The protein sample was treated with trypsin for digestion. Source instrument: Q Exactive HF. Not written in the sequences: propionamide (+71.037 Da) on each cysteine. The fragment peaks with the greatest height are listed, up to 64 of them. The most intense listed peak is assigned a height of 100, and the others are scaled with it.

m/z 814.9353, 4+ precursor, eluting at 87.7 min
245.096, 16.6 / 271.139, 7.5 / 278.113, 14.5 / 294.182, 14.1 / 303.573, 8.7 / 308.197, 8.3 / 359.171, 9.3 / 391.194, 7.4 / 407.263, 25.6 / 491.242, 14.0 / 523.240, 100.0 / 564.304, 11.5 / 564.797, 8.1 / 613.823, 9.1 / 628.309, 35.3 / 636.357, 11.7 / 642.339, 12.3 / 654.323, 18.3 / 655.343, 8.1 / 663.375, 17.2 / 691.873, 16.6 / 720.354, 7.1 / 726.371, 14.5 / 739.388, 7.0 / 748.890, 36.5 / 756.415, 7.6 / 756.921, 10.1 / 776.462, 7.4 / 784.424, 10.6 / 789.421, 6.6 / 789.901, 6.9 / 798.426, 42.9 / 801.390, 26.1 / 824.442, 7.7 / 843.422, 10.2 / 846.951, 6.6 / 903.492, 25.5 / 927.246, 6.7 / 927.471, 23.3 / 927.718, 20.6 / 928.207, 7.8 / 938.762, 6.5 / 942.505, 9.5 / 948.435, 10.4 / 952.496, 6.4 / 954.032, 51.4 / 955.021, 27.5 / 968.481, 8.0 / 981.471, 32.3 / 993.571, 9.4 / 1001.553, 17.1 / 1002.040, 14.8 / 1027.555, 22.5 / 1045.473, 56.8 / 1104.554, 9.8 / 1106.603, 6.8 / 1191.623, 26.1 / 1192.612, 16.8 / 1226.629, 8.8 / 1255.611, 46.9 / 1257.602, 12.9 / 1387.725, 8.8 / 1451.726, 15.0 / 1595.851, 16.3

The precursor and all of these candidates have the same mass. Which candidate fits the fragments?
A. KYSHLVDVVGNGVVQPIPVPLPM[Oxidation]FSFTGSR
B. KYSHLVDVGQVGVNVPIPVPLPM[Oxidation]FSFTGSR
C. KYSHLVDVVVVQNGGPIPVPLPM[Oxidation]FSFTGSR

Candidate B, KYSHLVDVGQVGVNVPIPVPLPM[Oxidation]FSFTGSR. Per candidate, the matched b and y ions number 16 for A, 22 for B and 16 for C.

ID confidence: high
Peak assignments: 245.096 int. PM[Oxidation]; 271.139 int. GVN; 294.182 int. PVP; 308.197 int. PIP; 407.263 int. VPIP; 491.242 y9-CH4SO++; 523.240 y9++; 564.304 b10++; 613.823 b11++; 628.309 y11++; 642.339 b12++; 654.323 y6; 691.873 b13++; 726.371 y13++; 748.890 b14++; 789.421 b15-H2O++; 798.426 b15++; 801.390 y7; 843.422 b7; 846.951 b16++; 903.492 b17++; 942.505 b8; 948.435 y8; 981.471 y9-CH4SO; 1001.553 b19++; 1045.473 y9; 1226.629 b11; 1255.611 y11; 1387.725 y13-CH4SO; 1451.726 y13; 1595.851 b15